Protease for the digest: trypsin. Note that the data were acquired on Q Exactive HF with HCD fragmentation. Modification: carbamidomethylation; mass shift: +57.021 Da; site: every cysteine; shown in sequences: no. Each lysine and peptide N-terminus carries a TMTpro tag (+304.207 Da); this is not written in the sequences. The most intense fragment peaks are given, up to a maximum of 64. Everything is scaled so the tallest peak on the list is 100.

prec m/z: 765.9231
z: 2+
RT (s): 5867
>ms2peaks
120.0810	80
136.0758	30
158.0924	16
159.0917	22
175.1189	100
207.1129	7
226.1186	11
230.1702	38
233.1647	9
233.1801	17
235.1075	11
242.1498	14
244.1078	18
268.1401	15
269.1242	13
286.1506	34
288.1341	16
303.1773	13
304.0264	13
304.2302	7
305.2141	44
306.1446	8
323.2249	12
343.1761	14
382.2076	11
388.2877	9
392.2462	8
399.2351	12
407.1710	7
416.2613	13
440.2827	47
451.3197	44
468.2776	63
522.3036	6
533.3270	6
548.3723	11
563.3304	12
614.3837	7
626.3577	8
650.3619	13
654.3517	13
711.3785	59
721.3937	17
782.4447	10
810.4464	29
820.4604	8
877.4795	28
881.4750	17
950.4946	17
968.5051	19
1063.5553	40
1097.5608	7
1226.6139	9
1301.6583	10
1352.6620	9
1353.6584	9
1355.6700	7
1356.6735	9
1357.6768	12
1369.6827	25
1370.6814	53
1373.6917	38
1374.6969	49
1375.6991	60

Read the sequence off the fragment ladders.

The precursor m/z of 765.9231 at charge 2+ translates to a neutral mass of 1529.832 Da.

y-ion series, C-terminus onward, starting at 19.018 (water plus a proton):
y1 175.1189: +156.1011 = R
y2 303.1773: +128.0584 = Q
y3 416.2613: +113.0840 = L/I
y4 563.3304: +147.0691 = F
y5 650.3619: +87.0315 = S
y6 721.3937: +71.0318 = A
y7 820.4604: +99.0667 = V
y8 877.4795: +57.0191 = G
How far from the last y ion to MH+? 653.36 = tentatively W + Y, after taking off the terminal +304.21, order unknown

b series (read from the N-terminus; start 1.007, a proton):
b1 468.2776: +467.2703 = Y with the terminal +304.21
b2 654.3517: +186.0741 = W
b3 711.3785: +57.0268 = G
b4 810.4464: +99.0679 = V
b5 881.4750: +71.0286 = A
b6 968.5051: +87.0301 = S

Peptide matched to the spectrum: YWGVASFLQR, computed mass 1529.832 Da. The mass differences alone cannot distinguish L from I.

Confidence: firm
Peak identities: F immonium 120.0810 | Y immonium 136.0758 | y1-NH3 158.0924 | W immonium 159.0917 | y1 175.1189 | internal SF-CO 207.1129 | internal SF 235.1075 | internal LQ 242.1498 | internal WG 244.1078 | y2-NH3 286.1506 | internal ASF-H2O 288.1341 | y2 303.1773 | intact tag 305.2141 | internal ASF 306.1446 | internal WGV 343.1761 | y3-NH3 399.2351 | y3 416.2613 | a1 440.2827 | b1 468.2776 | y4 563.3304 | a2 626.3577 | y5 650.3619 | b2 654.3517 | b3 711.3785 | y6 721.3937 | b4 810.4464 | y7 820.4604 | y8 877.4795 | b5 881.4750 | b6-H2O 950.4946 | b6 968.5051